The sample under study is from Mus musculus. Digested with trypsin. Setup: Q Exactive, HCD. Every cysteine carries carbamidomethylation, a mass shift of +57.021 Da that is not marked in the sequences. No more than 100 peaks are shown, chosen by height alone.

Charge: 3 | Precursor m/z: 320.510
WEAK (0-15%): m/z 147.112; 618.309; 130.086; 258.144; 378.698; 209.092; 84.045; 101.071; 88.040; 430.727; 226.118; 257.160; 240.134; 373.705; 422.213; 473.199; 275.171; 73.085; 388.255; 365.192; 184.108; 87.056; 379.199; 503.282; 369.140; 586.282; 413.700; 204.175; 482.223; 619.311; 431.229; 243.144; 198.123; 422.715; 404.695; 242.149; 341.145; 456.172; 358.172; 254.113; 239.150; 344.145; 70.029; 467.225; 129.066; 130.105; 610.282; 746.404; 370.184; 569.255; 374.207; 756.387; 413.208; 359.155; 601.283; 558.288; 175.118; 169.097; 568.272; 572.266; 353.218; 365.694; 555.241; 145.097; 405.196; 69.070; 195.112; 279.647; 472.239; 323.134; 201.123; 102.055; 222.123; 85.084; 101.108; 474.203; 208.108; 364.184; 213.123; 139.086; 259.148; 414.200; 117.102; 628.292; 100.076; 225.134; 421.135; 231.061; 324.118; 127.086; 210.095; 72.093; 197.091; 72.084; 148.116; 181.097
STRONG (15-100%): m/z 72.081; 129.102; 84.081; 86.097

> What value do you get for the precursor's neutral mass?
Multiplying (m/z − 1.00728) by 3 gives a neutral mass of 958.508 Da.

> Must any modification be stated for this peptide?
No, there is none to report.

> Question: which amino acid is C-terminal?
Lysine (K)

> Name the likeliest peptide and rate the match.
VNKDDIQK, probability 0.99

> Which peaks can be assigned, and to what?
imm V 72.081
imm V isotope 73.085
imm Q-17 84.045
imm K-17 84.081
imm K-17 isotope 85.084
imm L/I 86.097
imm N 87.056
imm D 88.040
imm Q 101.071
imm K 101.108
y1-18 129.102
y1-17 130.086
y1-18 isotope 130.105
y1 147.112
y1 isotope 148.116
b2-17 197.091
internal-DD 231.061
internal-IQ 242.149
internal-NK 243.144
y2-18 257.160
y2-17 258.144
y2-17 isotope 259.148
y2 275.171
internal-DDI 344.145
internal-NKD 358.172
internal-KDD 359.155
y6-17(2+) 365.192
y6-17(2+) isotope 365.694
y6(2+) 373.705
y6(2+) isotope 374.207
y3 388.255
y7-17(2+) 422.213
y7-17(2+) isotope 422.715
y7(2+) 430.727
y7(2+) isotope 431.229
internal-KDDI 472.239
internal-NKDD 473.199
internal-NKDD isotope 474.203
y4 503.282
b5-17 555.241
b5 572.266
y5-17 601.283
y5 618.309
y5 isotope 619.311
y6 746.404

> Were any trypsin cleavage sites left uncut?
Cleavage did not occur after K3; the total is 1.

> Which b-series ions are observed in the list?
b5.